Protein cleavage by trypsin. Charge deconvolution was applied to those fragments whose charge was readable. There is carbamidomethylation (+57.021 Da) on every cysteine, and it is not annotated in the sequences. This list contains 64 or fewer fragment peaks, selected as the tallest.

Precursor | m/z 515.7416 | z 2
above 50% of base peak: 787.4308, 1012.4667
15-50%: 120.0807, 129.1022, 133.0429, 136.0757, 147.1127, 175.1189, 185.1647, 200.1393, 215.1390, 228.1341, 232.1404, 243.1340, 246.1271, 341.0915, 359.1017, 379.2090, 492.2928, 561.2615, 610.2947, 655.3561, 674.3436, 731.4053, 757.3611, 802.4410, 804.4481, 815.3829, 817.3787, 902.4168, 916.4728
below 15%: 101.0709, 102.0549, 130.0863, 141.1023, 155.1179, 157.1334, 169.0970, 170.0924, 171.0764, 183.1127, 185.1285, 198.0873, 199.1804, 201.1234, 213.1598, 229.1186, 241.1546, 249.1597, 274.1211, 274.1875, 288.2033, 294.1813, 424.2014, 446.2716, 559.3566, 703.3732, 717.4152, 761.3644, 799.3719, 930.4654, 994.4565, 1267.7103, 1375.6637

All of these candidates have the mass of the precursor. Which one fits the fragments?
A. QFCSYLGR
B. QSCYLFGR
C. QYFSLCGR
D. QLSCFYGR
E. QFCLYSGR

Answer: B

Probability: 0.99
Peak assignments: 101.0709 a1+; 120.0807 immonium F; 133.0429 immonium C(cam); 136.0757 immonium Y; 175.1189 y1+; 198.0873 b2-H2O+; 232.1404 y2+; 359.1017 b3-NH3+; 379.2090 y3+; 492.2928 y4+; 655.3561 y5+; 815.3829 y6+; 902.4168 y7+